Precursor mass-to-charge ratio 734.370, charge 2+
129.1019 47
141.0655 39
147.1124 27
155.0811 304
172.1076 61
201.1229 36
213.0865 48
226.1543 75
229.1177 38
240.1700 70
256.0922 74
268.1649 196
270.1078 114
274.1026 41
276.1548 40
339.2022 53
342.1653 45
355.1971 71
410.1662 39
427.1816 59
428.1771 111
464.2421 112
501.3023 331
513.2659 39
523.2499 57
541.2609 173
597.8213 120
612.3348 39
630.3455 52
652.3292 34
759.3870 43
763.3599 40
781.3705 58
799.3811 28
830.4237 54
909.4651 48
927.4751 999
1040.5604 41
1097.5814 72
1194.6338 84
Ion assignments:
  147.11 y_1 +K
  276.15 y_2 +E
  501.30 y_4 +PK
  630.35 y_5 +E
  759.39 y_6 +E
  830.42 y_7 +A
  927.48 y_8 +P
  464.24 y_8^2
  1040.56 y_9 +L
  1097.58 y_10 +G
  1194.63 y_11 +P
  597.82 y_11^2
  274.10 b_3 +ASD
  428.18 b_5 +PG
  541.26 b_6 +L
  129.10 y_1-H2O
  612.33 y_5-H2O
  909.47 y_8-H2O
  141.07 b_2-H2O
  256.09 b_3-H2O
  410.17 b_5-H2O
  523.25 b_6-H2O
  513.27 a_6
  155.08 PG internal
  213.09 DP internal
  226.15 PK internal
  268.16 PGL internal
  270.11 DPG internal
  339.20 GLPA internal
  355.20 EPK internal
  427.18 PAEE internal
  652.33 PAEEPK internal
Rank 1: ASDPGLPAEEPKEK - 0.99
Molecular formula: C63H102N16O24; Calculated monoisotopic mass: 1466.7253 Da; Cleavages seen: 10 of 13; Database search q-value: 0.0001; Neutral mass: 1466.725 Da; Stretches of unproven order: A1-D3, P11-K12

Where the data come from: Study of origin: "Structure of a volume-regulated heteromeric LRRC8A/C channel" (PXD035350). Species listed for the study: Homo sapiens and Mus musculus. Peptides were generated by digestion with trypsin. MS used: Orbitrap Exploris 480.